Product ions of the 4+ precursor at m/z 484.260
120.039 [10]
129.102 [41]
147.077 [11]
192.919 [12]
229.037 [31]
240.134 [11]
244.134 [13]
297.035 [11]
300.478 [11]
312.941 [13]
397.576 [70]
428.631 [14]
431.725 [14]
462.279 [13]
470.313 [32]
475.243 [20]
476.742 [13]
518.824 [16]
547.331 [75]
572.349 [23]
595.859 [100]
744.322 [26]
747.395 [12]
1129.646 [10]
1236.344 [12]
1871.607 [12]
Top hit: KENAGEDPGLARQAPKPR
Estimated confidence: 0.60
Neutral mass: 1933.011 Da
Interpreted peaks:
b2-H2O+: 240.134
y11+++: 397.576
y8++: 462.279
y9++: 518.824
y10++: 547.331
y11++: 595.859
b7+: 744.322

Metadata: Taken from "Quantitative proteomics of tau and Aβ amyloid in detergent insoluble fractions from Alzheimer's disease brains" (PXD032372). The sample originates from Homo sapiens. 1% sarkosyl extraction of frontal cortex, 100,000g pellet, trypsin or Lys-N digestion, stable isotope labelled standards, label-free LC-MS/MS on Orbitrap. Experimental condition: material: frontal cortex; clinical group: Alzheimer's disease. The proteins were cleaved with Lys-N. Instrument and fragmentation method: Orbitrap Eclipse, HCD.